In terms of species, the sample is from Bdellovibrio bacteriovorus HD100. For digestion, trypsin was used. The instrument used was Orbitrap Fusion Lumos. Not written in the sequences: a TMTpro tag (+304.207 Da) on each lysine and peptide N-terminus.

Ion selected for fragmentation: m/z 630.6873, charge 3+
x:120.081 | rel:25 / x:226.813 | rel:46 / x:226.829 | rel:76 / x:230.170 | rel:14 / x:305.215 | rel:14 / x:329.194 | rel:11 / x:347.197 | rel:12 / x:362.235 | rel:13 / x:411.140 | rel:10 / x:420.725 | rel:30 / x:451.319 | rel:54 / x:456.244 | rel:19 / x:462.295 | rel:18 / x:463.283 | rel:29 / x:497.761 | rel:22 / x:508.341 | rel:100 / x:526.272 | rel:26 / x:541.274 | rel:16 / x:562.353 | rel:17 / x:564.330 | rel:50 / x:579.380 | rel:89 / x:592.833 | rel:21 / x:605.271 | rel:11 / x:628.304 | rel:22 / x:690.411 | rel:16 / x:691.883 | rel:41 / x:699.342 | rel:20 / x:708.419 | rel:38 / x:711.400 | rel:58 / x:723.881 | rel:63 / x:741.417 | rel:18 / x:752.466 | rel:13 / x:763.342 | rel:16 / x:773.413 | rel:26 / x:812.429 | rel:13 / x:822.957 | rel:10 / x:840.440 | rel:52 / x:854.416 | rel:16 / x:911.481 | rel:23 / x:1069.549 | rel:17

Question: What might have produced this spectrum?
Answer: GTTFEATGLEAGK (prob. 99%)

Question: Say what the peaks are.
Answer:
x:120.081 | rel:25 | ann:immonium F / x:226.813 | rel:46 | ann:unknown / x:226.829 | rel:76 | ann:unknown / x:230.170 | rel:14 | ann:unknown / x:305.215 | rel:14 | ann:intact tag / x:329.194 | rel:11 | ann:unknown / x:347.197 | rel:12 | ann:unknown / x:362.235 | rel:13 | ann:b1 / x:411.140 | rel:10 | ann:unknown / x:420.725 | rel:30 | ann:unknown / x:451.319 | rel:54 | ann:y1 / x:456.244 | rel:19 | ann:unknown / x:462.295 | rel:18 | ann:unknown / x:463.283 | rel:29 | ann:b2 / x:497.761 | rel:22 | ann:unknown / x:508.341 | rel:100 | ann:y2 / x:526.272 | rel:26 | ann:unknown / x:541.274 | rel:16 | ann:unknown / x:562.353 | rel:17 | ann:y3-NH3 / x:564.330 | rel:50 | ann:b3 / x:579.380 | rel:89 | ann:y3 / x:592.833 | rel:21 | ann:unknown / x:605.271 | rel:11 | ann:unknown / x:628.304 | rel:22 | ann:unknown / x:690.411 | rel:16 | ann:y4-H2O / x:691.883 | rel:41 | ann:unknown / x:699.342 | rel:20 | ann:unknown / x:708.419 | rel:38 | ann:y4 / x:711.400 | rel:58 | ann:b4 / x:723.881 | rel:63 | ann:unknown / x:741.417 | rel:18 | ann:unknown / x:752.466 | rel:13 | ann:unknown / x:763.342 | rel:16 | ann:unknown / x:773.413 | rel:26 | ann:unknown / x:812.429 | rel:13 | ann:unknown / x:822.957 | rel:10 | ann:unknown / x:840.440 | rel:52 | ann:b5 / x:854.416 | rel:16 | ann:unknown / x:911.481 | rel:23 | ann:b6 / x:1069.549 | rel:17 | ann:b8